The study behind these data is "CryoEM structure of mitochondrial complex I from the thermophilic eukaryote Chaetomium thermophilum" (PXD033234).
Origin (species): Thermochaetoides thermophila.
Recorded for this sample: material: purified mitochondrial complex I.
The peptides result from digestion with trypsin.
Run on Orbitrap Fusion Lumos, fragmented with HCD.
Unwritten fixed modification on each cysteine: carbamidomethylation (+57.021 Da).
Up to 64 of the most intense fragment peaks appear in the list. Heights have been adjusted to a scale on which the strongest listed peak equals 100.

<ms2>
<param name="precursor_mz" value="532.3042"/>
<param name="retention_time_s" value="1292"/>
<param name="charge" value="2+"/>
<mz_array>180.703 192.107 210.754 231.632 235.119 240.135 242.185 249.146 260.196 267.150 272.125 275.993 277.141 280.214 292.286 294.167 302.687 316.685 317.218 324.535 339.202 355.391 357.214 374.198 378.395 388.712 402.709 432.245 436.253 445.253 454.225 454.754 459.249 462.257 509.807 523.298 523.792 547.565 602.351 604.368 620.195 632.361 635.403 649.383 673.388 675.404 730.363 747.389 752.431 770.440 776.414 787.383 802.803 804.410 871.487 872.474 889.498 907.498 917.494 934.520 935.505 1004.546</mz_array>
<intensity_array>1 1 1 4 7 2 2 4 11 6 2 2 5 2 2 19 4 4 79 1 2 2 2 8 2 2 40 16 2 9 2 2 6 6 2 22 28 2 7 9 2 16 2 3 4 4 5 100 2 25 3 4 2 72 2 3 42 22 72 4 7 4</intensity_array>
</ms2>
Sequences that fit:
- RHPAAVDGLK 99%
Modified residues: none; Molecular formula: C46H78N16O13; Monoisotopic mass: 1062.5934 Da; Precursor mass error: +0.4 ppm; Bond coverage: 9 of 9; Protein match: AMP-dependent synthetase/ligase domain-containing protein (CTHT_0030170, G0S3P9); Location: 36-45
Assigned peaks:
260.196 y2
317.218 y3
432.245 y4
602.351 y6
673.388 y7
770.440 y8
907.498 y9
294.167 b2
462.257 b4
267.150 b5 2+
632.361 b6
316.685 b6 2+
747.389 b7
374.198 b7 2+
804.410 b8
402.709 b8 2+
917.494 b9
459.249 b9 2+
242.185 y2-H2O
752.431 y8-H2O
445.253 y9-H2O 2+
277.141 b2-NH3
730.363 b7-NH3
787.383 b8-NH3
604.368 a6
776.414 a8
889.498 a9
523.298 precursor-H2O 2+
523.792 precursor-NH3 2+
235.119 int. HP
240.135 int. PAA
272.125 int. VDG
339.202 int. PAAV